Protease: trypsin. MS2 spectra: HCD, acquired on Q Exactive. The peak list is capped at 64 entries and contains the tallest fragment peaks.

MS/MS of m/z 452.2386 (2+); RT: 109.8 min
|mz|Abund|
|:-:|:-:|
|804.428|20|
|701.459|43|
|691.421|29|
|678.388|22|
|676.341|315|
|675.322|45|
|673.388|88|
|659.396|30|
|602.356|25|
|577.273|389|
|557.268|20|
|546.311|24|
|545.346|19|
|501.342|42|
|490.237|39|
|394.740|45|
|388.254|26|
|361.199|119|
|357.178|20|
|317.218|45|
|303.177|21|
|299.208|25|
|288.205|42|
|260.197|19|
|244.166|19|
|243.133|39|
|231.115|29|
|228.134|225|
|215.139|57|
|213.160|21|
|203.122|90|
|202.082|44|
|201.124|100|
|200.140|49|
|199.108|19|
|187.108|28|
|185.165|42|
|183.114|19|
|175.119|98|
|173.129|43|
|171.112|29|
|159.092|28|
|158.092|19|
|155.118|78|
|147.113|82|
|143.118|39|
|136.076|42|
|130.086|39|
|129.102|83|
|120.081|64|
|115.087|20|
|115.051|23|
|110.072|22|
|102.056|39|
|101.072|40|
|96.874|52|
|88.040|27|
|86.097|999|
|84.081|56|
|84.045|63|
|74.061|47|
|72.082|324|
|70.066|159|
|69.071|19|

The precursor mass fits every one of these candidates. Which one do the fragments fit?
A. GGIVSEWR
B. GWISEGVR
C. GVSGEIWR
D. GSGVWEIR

The answer is A.

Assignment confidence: very high, 99%
What each peak is:
  72.082 imm V
  84.045 imm E-H2O
  86.097 imm L/I
  102.056 imm E
  115.051 b2
  143.118 internal-GI-CO
  158.092 y1-NH3
  159.092 imm W
  171.112 internal-GI
  175.119 y1
  185.165 internal-IV-CO
  187.108 internal-VS
  200.140 a3
  213.160 internal-IV
  228.134 b3
  361.199 y2
  490.237 y3
  577.273 y4
  676.341 y5